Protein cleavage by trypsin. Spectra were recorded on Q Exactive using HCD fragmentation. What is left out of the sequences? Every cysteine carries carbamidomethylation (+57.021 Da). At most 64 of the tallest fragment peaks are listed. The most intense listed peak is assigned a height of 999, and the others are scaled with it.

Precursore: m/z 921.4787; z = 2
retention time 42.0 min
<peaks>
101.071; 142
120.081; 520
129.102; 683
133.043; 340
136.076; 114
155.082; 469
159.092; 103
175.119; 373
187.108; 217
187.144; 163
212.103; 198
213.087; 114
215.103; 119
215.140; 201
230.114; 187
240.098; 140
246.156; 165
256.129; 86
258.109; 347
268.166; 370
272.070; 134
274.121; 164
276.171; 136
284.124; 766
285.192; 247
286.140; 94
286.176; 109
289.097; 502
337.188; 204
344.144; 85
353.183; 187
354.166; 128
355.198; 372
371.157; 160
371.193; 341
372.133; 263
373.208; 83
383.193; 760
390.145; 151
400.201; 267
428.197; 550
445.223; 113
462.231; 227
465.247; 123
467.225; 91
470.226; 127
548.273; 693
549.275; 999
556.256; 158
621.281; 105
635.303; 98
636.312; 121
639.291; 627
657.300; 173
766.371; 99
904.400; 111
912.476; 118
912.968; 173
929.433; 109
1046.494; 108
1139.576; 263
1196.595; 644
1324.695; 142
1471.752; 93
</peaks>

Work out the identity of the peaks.
y1 +R 175.119
y3 +YE 467.225
y6 +GIE 766.371
y7 +Y 929.433
y9 +PI 1139.576
y10 +G 1196.595
y11 +K 1324.695
y12 +F 1471.752
b2 +QE 258.109
b3 +L 371.193
b2-18 240.098
b3-18 353.183
b3-17 354.166
a1 101.071
a2 230.114
p-18(2+) 912.476
p-17(2+) 912.968
int GPI 268.166
imm(F) 120.081
imm(Y) 136.076

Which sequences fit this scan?
QELFKGPIYGIEYER (confidence 99%)